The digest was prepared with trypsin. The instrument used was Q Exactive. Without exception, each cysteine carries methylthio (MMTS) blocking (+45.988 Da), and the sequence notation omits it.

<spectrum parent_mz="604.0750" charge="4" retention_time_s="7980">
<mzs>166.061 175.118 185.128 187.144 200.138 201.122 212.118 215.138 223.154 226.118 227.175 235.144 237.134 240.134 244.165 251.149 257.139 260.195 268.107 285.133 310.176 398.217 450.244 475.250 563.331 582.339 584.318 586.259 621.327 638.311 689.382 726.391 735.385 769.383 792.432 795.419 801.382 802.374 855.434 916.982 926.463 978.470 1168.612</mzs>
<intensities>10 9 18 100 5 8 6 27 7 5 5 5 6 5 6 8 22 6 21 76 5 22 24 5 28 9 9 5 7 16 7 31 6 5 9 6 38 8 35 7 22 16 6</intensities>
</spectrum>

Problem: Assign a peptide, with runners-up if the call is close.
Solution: FHLAILEGHNINKAEYLFQR [99%]

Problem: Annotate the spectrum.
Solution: 285.133 = b2, 855.434 = y6, 726.391 = y5, 563.331 = y4, 450.244 = y3, 926.463 = y7, 398.217 = b3, 257.139 = a2, 185.128 = internal-LA, 582.339 = b5, 175.118 = y1, 251.149 = internal-HL, 916.982 = b16-H2O++, 223.154 = internal-HL-CO, 1168.612 = y9, 795.419 = y13++, 200.138 = internal-KA, 227.175 = internal-IL